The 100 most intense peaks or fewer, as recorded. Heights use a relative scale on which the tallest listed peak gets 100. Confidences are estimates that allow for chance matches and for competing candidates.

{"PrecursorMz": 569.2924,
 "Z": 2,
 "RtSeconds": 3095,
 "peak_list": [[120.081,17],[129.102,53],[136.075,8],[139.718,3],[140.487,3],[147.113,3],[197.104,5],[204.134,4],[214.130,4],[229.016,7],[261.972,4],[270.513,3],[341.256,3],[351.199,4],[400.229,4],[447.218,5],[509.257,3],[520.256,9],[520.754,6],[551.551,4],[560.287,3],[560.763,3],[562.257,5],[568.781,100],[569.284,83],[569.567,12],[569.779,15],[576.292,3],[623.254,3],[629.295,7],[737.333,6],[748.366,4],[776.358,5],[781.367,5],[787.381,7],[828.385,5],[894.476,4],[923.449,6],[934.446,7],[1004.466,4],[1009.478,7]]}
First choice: KDLSLDDFKG - 0.90
Elemental formula: C50H80N12O18
Theoretical neutral mass: 1136.5714 Da
Matched intensity: 12%
Source protein: Thioredoxin-dependent peroxide reductase, mitochondrial (PRDX3, P30048)
Location: 83-92
Species: Homo sapiens
Fragment annotation: 120.081 immonium F; 934.446 b8; 787.381 b7; 1009.478 y9; 781.367 y7; 204.134 y2; 351.199 y3; 560.287 p-H2O^2

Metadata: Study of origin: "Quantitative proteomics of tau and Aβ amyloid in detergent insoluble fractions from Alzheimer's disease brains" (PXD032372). Organism: Homo sapiens. Experimental condition: material: frontal cortex; clinical group: Alzheimer's disease. Proteolytic enzyme: Lys-N. Mass spectrometer: Orbitrap Eclipse. Fragmentation method: HCD.